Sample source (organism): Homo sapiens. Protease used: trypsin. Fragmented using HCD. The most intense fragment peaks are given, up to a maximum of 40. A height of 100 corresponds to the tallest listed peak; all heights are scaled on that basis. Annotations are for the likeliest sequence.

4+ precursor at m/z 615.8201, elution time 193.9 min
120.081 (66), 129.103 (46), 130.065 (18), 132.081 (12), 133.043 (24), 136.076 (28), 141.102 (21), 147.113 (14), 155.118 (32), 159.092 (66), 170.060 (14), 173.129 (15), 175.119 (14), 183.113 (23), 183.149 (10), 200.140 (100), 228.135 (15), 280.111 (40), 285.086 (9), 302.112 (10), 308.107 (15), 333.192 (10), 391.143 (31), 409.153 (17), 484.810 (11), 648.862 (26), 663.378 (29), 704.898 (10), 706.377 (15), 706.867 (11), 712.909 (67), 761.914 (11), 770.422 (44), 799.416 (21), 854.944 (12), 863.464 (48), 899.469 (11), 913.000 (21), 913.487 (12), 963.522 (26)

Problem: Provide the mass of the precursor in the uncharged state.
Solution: 2459.251 Da. Working: subtract the proton mass 1.00728 from the m/z, then multiply by 4.

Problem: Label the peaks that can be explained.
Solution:
| m/z | ion |
|---|---|
| 120.081 | F immonium |
| 129.103 | y1-H2O |
| 133.043 | C(cam) immonium |
| 147.113 | y1 |
| 159.092 | W immonium |
| 200.140 | a2 |
| 228.135 | b2 |
| 280.111 | int. C[Carbamidomethyl]F-CO |
| 302.112 | int. WD |
| 308.107 | int. C[Carbamidomethyl]F |
| 333.192 | y2 |
| 391.143 | int. C[Carbamidomethyl]FT-H2O |
| 409.153 | int. C[Carbamidomethyl]FT |
| 484.810 | y7++ |
| 663.378 | y11++ |
| 712.909 | y12++ |
| 761.914 | y13-NH3++ |
| 770.422 | y13++ |
| 854.944 | y14-NH3++ |
| 863.464 | y14++ |
| 913.000 | y15++ |
| 963.522 | y16++ |

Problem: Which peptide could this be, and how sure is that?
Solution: NIC[Carbamidomethyl]FTVWDVGGQDRIRPLWK [95%]

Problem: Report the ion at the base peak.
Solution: mz=200.140; ion=a2; description=the first 2 residues (NI), charge 1+, minus CO

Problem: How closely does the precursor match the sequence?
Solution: From the calculated m/z, 615.8206, an error of -0.8 ppm follows.

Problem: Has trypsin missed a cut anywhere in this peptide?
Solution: The missed-cleavage count is 1, with no cut after R14.